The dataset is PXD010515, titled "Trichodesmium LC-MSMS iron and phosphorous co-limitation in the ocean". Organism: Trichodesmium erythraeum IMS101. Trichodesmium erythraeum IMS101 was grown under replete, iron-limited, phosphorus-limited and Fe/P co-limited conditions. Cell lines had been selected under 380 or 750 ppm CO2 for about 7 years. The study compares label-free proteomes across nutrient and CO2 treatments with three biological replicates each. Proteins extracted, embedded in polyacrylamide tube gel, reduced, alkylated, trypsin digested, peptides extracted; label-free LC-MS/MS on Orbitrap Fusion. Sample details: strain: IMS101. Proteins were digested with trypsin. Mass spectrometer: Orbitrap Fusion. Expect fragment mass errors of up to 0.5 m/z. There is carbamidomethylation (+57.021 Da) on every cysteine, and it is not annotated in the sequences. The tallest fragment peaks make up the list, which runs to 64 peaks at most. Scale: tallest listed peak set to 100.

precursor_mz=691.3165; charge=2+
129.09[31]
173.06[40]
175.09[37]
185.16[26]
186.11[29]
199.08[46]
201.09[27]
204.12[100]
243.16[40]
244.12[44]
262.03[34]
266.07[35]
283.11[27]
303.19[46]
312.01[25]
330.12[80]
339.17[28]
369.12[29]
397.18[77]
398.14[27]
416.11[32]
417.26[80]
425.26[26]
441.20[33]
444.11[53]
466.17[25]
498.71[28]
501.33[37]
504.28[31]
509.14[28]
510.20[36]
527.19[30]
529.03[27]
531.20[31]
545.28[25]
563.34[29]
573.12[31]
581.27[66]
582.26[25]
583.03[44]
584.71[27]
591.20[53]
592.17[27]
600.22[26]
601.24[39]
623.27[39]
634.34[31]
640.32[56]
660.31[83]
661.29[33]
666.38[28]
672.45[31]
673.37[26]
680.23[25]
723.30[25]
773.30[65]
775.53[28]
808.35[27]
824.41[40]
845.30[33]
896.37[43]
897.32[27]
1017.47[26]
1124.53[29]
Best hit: EAM[Oxidation]NM[Oxidation]LGWNVGK (very strong, 99%)
Mods: oxidation on M3 and oxidation on M5
Chemical formula: C58H92N16O19S2
Mass error: +1.3 ppm
Protein match: 4-hydroxy-tetrahydrodipicolinate synthase (dapA, Q118P2)
Taxon: Trichodesmium erythraeum
Order taken from the database: E1-A2, M3-M5, G7-W8, G11-K12
Ions assigned: 204.12 -> y2, 660.31 -> y6, 417.26 -> y4, 330.12 -> b3-H2O, 773.30 -> y7, 444.11 -> b4-H2O, 591.20 -> b5-H2O or y10++, 303.19 -> y3, 173.06 -> a2, 661.29 -> y6 13C, 129.09 -> y1-H2O, 186.11 -> y2-H2O, 201.09 -> b2, 1017.47 -> y9-NH3